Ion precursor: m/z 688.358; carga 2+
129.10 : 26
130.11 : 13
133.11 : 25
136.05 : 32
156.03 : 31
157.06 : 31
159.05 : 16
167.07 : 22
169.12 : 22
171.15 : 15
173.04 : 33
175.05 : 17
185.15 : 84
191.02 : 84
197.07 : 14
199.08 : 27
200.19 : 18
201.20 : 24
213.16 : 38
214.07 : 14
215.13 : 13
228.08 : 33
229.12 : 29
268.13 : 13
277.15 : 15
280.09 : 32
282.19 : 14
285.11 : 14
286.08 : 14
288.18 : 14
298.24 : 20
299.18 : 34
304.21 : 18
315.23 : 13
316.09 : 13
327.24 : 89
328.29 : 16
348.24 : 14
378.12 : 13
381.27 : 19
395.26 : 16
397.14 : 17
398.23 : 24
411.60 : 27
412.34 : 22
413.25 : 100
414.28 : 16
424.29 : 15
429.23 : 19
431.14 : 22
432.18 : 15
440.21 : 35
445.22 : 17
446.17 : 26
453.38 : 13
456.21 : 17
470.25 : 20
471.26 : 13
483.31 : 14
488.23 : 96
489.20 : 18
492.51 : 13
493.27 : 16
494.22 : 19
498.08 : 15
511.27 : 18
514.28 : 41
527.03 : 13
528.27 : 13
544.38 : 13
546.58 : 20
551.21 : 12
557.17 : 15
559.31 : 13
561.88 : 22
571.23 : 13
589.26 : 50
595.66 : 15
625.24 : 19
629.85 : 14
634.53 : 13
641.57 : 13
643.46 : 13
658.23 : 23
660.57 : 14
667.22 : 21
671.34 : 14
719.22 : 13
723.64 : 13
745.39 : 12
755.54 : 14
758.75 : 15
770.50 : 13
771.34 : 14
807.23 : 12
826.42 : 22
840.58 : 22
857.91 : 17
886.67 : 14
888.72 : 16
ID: LVNLAFETPSLDG
ID confidence: secure, 99%
Chemical formula: C62H98N14O21
Cleavages seen: 8 of 12
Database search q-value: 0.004
Source protein: Iron-containing alcohol dehydrogenase (Ccel_0894, B8I8N3)
Residues: 365-377
Species: Ruminiclostridium cellulolyticum
Precursor neutral mass: 1374.701 Da
Termini: one end was not made by the enzyme
Order taken from the database: L1-V2, F6-E7, P9-S10, D12-G13
What each peak is:
a2	185.15
y2	191.02
b2	213.16
y3-H2O	286.08
a3	299.18
y3	304.21
b3	327.24
b4	440.21
y5-H2O	470.25
a5	483.31
y5	488.23
y5 M+1	489.20
b5-H2O	493.27
b5-NH3	494.22
b5	511.27
y6-H2O	571.23
y6	589.26

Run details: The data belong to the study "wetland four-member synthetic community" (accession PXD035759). Sample conditions: organism: Ruminiclostridium cellulolyticum + Desulfovibrio vulgaris + Methanospirillum hungatei + Methanosaeta concilii; strain: H10 + Hildenborough + JF-1 + GP6; material: cells (quad-culture cell pellet); medium: modified VM medium with 10 g/L cellulose. The proteins had been digested by trypsin. How were the spectra acquired? On LTQ Orbitrap Elite, using HCD. Fragments were measured at unit resolution, so match them within 0.5 m/z.